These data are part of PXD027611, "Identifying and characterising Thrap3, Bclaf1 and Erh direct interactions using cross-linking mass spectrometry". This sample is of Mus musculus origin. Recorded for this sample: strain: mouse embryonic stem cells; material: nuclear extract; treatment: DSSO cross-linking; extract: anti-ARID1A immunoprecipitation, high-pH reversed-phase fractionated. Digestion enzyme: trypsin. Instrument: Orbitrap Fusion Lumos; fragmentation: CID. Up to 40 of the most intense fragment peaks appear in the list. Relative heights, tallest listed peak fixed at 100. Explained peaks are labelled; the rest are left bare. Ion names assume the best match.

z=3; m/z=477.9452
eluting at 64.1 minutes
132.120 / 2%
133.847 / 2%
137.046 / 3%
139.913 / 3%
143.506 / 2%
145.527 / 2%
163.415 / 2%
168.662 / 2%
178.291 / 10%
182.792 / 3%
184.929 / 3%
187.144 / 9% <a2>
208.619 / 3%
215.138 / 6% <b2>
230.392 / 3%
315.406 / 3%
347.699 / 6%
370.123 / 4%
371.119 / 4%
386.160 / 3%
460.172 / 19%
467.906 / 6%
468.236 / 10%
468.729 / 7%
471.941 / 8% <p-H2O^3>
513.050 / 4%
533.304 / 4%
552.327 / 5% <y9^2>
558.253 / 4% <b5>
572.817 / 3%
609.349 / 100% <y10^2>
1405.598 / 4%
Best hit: TLNNDIM(+15.99)LIKLK
Estimated probability: 0.55
Observed mass: 1430.814 Da